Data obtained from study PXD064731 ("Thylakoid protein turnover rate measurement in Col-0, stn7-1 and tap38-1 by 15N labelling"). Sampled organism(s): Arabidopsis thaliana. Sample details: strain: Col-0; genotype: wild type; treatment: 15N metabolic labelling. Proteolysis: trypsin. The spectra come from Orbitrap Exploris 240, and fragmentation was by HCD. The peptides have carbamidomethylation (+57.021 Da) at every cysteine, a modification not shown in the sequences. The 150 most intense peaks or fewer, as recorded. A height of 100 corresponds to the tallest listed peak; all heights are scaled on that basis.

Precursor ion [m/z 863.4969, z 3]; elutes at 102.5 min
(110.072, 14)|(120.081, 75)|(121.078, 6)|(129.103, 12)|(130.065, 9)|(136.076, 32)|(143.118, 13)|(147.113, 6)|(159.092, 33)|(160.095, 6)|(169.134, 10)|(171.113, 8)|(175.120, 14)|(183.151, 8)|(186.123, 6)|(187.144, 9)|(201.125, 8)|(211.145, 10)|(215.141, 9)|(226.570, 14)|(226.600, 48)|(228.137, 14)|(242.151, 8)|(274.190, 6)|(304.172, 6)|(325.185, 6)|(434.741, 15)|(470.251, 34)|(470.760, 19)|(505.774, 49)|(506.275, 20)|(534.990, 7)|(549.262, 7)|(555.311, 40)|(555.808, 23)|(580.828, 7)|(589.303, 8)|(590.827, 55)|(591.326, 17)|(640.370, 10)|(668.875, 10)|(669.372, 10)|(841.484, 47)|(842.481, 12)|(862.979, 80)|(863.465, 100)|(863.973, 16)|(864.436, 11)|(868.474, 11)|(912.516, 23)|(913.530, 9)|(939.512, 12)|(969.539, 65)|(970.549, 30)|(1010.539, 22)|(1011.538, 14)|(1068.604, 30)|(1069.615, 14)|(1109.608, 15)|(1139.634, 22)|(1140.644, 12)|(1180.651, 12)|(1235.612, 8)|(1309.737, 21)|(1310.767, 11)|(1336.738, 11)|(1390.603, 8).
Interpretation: HNIYNILAAVAVGIAVGAPLEDIVR (near certain, 99%)
Modifications: none; Elemental formula: C118H194N32O33; Error: +7.8 ppm; Bonds covered: 14 of 24; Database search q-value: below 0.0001; Residues the ladder does not order: H1-L7, P19-I23
Annotation: 110.072 (Imm-H) | 136.076 (Imm-Y) | 143.118 (internal-AV-CO) | 171.113 (internal-AV) | 175.120 (y1) | 183.151 (internal-PL-CO) | 211.145 (internal-PL) | 228.137 (internal-NI) | 242.151 (internal-AAV) | 274.190 (y2) | 434.741 (b7²⁺) | 470.251 (b8²⁺) | 505.774 (b9²⁺) | 506.275 (b9²⁺ isotope) | 555.311 (b10²⁺) | 555.808 (b10²⁺ isotope) | 590.827 (b11²⁺) | 591.326 (b11²⁺ isotope) | 640.370 (b12²⁺) | 668.875 (b13²⁺) | 669.372 (b13²⁺ isotope) | 841.484 (y7) | 842.481 (y7 isotope) | 868.474 (b7) | 912.516 (y8) | 939.512 (b8) | 969.539 (y9) | 970.549 (y9 isotope) | 1010.539 (b9) | 1011.538 (b9 isotope) | 1068.604 (y10) | 1069.615 (y10 isotope) | 1109.608 (b10) | 1139.634 (y11) | 1140.644 (y11 isotope) | 1180.651 (b11) | 1309.737 (y13) | 1336.738 (b13)